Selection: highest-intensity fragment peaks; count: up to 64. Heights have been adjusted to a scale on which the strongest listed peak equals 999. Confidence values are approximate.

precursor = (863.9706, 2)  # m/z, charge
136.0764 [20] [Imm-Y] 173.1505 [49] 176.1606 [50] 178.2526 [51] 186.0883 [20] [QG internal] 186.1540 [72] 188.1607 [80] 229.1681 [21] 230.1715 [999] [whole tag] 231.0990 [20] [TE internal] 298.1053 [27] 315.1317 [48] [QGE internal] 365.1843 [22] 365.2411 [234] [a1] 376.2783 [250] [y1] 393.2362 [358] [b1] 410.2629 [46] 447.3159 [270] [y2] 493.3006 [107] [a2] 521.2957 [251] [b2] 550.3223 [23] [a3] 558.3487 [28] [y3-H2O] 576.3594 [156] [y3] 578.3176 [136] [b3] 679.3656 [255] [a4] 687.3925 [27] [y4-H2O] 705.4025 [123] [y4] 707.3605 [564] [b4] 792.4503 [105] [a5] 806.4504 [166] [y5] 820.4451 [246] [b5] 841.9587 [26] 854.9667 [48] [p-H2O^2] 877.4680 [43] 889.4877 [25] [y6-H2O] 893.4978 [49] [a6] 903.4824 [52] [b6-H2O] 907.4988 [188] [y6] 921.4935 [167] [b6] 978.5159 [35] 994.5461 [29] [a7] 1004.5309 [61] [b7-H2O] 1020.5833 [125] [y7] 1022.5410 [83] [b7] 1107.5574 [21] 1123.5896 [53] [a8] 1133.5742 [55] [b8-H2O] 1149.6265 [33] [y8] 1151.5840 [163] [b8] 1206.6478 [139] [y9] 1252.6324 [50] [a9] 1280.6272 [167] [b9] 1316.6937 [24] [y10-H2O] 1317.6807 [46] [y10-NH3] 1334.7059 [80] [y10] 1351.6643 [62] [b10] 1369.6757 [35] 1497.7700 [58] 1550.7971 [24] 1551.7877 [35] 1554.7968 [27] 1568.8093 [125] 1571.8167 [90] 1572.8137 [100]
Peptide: (+229.16)-YQGELTTEEAK(+229.16)
How sure: 99%
Modified residues: a TMT 6/10/11-plex tag on the N-terminus and a TMT 6/10/11-plex tag on K11
Formula: C70[13C]8H125N15[15N]2O26
Mass error: +4.4 ppm
Matched intensity: 85%
Source protein: Mycofactocin maturase MftC (Dhaf_3352, B8G2M0)
Location: 63-73
Organism: Desulfitobacterium hafniense
Observed mass: 1725.927 Da
Order not fixed by the main ion series: none

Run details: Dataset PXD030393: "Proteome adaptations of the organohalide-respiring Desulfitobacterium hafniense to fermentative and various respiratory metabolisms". organism=Desulfitobacterium hafniense DCB-2. Conditions of this sample: strain: DCB-2; material: cells; extract: OFF-Gel peptide fraction; fraction: 01. The enzyme used for digestion was trypsin. Spectra were acquired by HCD fragmentation; the instrument was Orbitrap Fusion Lumos.